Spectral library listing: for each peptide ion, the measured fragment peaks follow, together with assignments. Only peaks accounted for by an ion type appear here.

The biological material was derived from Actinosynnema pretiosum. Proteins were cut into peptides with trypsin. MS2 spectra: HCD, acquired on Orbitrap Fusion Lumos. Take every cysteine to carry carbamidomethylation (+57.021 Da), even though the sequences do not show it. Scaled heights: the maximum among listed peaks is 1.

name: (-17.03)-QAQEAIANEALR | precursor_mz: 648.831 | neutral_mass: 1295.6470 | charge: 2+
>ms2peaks
[673.362,1.00] "y6",
[311.134,0.94] "b3",
[786.445,0.61] "y7",
[440.176,0.50] "b4",
[857.483,0.42] "y8",
[258.108,0.30] "int(QE)",
[175.119,0.25] "y1",
[602.325,0.23] "y5",
[359.239,0.18] "y3",
[986.526,0.18] "y9",
[315.129,0.17] "int(ANE)",
[183.076,0.15] "b2",
[101.071,0.14] "imm(Q)",
[200.103,0.13] "int(AQ)",
[511.213,0.11] "b5",
[329.145,0.11] "int(AQE)",
[283.139,0.09] "a3",
[271.176,0.08] "y2-NH3",
[386.166,0.08] "int(ANEA)",
[488.281,0.08] "y4",
[656.336,0.07] "y6-NH3",
[288.202,0.07] "y2",
[155.081,0.07] "a2",
[240.097,0.07] "int(QE-H2O)",
[423.150,0.07] "b4-NH3",
[244.092,0.06] "int(NE)",
[585.299,0.06] "y5-NH3",
[201.086,0.06] "int(EA)",
[342.213,0.06] "y3-NH3",
[186.087,0.05] "int(AN)",
[968.510,0.05] "y9-H2O",
[158.092,0.04] "y1-NH3",
[185.128,0.04] "int(AI)",
[412.182,0.04] "a4",
[769.415,0.04] "y7-NH3",
[157.133,0.04] "int(AI-CO)",
[471.255,0.04] "y4-NH3",
[294.108,0.03] "b3-NH3",
[428.211,0.03] "int(IANE)",
[422.166,0.03] "b4-H2O",
[299.169,0.03] "int(IAN)",
[470.272,0.02] "y4-H2O",
[840.454,0.02] "y8-NH3",
[296.158,0.02] "int(EAI-H2O)",
[314.170,0.02] "int(EAI)",
[655.345,0.02] "y6-H2O",
[493.205,0.02] "b5-H2O",
[165.066,0.02] "b2-H2O"
//
Conf.: 99%

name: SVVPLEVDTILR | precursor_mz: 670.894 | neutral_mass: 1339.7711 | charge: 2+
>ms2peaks
[1055.608,1.00] "y9",
[845.471,0.74] "y7",
[187.107,0.50] "b2",
[502.334,0.49] "y4",
[958.555,0.49] "y8",
[159.112,0.46] "a2",
[183.149,0.38] "int(PL-CO)",
[716.427,0.35] "y6",
[175.119,0.29] "y1",
[211.143,0.23] "int(PL)",
[340.187,0.20] "int(PLE)",
[617.361,0.18] "y5",
[271.176,0.10] "y2-NH3",
[827.455,0.08] "y7-H2O",
[1154.673,0.07] "y10",
[554.280,0.07] "int(PLEVD)",
[439.256,0.06] "int(VPLE)",
[158.092,0.06] "y1-NH3",
[288.202,0.06] "y2",
[197.128,0.05] "int(VP)",
[243.134,0.04] "int(LE)",
[215.139,0.04] "int(TI)",
[102.055,0.04] "imm(E)",
[169.133,0.03] "int(VP-CO)"
//
Conf.: 99%